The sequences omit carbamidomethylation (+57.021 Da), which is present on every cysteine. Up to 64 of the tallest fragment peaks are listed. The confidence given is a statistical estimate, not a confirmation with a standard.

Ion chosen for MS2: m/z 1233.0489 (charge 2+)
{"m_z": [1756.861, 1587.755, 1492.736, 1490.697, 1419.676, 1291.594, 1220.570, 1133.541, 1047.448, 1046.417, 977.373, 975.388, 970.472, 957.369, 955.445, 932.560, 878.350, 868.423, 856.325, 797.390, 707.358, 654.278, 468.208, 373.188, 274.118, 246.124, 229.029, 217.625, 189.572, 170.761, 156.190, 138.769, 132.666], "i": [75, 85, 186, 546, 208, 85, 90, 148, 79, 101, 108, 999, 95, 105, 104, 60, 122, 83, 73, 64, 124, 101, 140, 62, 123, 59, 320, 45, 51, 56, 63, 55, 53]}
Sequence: SWVYSPLHYSAQAPPASDGESDT [probable]
Mods: none
Formula: C109H153N27O39
Theoretical neutral mass: 2464.0819 Da
Precursor error: +0.5 ppm
Intensity explained: 64%
Cleavages seen: 9 of 22
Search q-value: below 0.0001
Protein match: Phosphatidylinositol 4-phosphate 5-kinase type-1 gamma (PIP5K1C, O60331)
Protein's organism: Homo sapiens
Order not fixed by the main ion series: S1-W2, Y4-H8, P15-T23
Peaks accounted for:
246.124  a2
274.118  b2
373.188  b3
468.208  internal PPASD
878.350  y9
957.369  y10-18
970.472  b8
975.388  y10
1046.417  y11
1133.541  b9
1220.570  b10
1291.594  b11
1419.676  b12
1490.697  b13
1587.755  b14

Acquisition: In terms of species, the sample is from Homo sapiens. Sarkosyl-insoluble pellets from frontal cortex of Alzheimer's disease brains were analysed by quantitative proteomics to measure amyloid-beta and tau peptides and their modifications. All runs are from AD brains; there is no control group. Conditions of this sample: material: frontal cortex; clinical group: Alzheimer's disease. The digesting enzyme was trypsin. Instrument: Orbitrap Eclipse; fragmentation: HCD.